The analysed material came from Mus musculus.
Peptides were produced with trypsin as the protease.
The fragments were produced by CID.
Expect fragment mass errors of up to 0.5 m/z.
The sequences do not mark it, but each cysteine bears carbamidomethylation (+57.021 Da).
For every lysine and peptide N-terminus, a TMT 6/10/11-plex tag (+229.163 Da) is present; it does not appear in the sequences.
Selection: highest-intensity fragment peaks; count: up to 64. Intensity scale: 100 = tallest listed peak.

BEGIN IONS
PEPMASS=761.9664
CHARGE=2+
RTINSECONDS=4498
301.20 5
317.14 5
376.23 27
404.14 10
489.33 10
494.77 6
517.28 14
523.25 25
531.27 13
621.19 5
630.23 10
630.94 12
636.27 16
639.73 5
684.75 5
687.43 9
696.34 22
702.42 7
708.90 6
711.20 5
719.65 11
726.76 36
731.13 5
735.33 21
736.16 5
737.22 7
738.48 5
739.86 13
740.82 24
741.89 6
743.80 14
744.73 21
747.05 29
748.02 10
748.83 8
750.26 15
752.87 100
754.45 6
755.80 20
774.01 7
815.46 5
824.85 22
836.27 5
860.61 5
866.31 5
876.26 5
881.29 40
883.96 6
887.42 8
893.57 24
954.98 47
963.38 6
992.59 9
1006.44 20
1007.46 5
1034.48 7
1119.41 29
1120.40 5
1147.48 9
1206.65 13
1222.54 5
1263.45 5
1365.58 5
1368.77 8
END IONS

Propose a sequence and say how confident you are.
ATEVGSLFLK
Estimated confidence: 99%
Close rivals: -

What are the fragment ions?
| m/z | ion |
|---|---|
| 376.23 | y1 |
| 489.33 | y2 |
| 636.27 | y3 |
| 893.57 | y6 |
| 992.59 | y7 |
| 1222.54 | y9 |
| 301.20 | b1 |
| 531.27 | b3 |
| 630.23 | b4 |
| 687.43 | b5 |
| 887.42 | b7 |
| 1034.48 | b8 |
| 1147.48 | b9 |
| 752.87 | parent-H2O++ |

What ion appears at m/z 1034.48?
For m/z 1034.48, the assignment is b8: the first 8 residues (ATEVGSLF), charge 1+.

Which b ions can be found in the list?
b1, b3, b4, b5, b7, b8 and b9.

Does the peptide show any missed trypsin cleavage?
It has none.

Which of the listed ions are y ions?
y1, y2, y3, y6, y7 and y9.